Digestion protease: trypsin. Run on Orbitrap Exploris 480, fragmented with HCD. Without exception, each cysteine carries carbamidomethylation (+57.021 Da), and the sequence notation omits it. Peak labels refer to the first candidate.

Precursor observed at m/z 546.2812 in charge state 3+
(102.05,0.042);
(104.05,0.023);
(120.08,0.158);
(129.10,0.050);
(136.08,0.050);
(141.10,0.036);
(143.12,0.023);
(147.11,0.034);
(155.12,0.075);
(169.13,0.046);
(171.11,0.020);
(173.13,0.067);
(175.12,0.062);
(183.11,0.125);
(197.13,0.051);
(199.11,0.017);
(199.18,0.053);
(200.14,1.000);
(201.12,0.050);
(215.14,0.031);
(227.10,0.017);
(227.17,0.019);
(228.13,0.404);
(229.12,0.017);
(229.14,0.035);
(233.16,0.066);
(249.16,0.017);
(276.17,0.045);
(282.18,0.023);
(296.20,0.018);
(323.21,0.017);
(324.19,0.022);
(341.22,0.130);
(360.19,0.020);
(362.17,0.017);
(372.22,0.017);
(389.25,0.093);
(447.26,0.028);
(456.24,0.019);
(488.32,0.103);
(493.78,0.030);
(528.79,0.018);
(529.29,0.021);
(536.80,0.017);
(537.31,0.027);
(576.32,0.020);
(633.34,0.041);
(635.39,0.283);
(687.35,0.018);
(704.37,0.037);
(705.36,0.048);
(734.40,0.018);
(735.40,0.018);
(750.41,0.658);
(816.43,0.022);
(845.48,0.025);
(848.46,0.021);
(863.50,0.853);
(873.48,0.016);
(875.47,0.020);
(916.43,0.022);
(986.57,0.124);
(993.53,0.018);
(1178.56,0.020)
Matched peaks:
y1	147.11
y5	576.32
y6	705.36
y8	875.47
y2-H2O	200.14
y2-NH3	201.12
y6-H2O	687.35
a2	129.10
immonium E	102.05
immonium M	104.05
immonium F	120.08
Peptide call: VGELSFEGLELMNAK, 0.90
Modified residues: none
Theoretical neutral mass: 1635.8178 Da
Mass error: +2.4 ppm
Bonds covered: 4 of 14
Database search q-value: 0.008
Source protein: Large ribosomal subunit protein bL25 (rplY, A0A414LI98)
Residues: 160-174
Organism: Bacteroides intestinalis
Observed mass: 1635.822 Da
Order taken from the database: V1-E7, G8-L9, L11-A14
Looks chimeric with: NLLDFVITR (2+, m/z 545.82): y1 175.12, b2 228.13, y2 276.17, b3 341.22, y3 389.25, b4 456.24, y4 488.32, y5 635.39, y6 750.41, y7 863.50